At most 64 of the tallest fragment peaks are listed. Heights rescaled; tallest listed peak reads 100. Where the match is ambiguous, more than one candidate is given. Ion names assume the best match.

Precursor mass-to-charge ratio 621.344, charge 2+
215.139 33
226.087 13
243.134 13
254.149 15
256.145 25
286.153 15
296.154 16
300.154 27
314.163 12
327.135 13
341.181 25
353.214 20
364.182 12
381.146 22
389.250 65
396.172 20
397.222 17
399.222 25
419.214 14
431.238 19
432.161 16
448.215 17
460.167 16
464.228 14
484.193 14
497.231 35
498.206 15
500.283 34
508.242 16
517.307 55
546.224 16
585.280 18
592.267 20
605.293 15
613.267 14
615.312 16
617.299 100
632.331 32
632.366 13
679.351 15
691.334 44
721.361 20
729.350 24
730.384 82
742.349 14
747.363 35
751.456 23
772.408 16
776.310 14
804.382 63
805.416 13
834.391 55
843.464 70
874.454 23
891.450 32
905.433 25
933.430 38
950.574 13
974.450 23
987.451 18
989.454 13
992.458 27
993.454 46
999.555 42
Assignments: 431.24 is y3 +QQR, 617.30 is y5 +GE, 730.38 is y6 +L, 843.46 is y7 +L, 999.56 is y9 +GV, 500.28 is y9^2, 243.13 is b2 +EI, 300.15 is b3 +G, 399.22 is b4 +V, 286.15 is y2-17, 215.14 is a2
Ranking:
1. EIGVLLGEQQR	99%
Molecular formula: C53H92N16O18 | Calculated mass: 1240.6776 Da | Intensity explained: 27% | Cleavages seen: 6 of 10 | Observed mass: 1240.673 Da

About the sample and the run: The sample was prepared from Arabidopsis thaliana. Sample details: extract: IgG bead affinity purification, in-gel tryptic digest. Digestion of the proteins employed trypsin. Source instrument: maXis.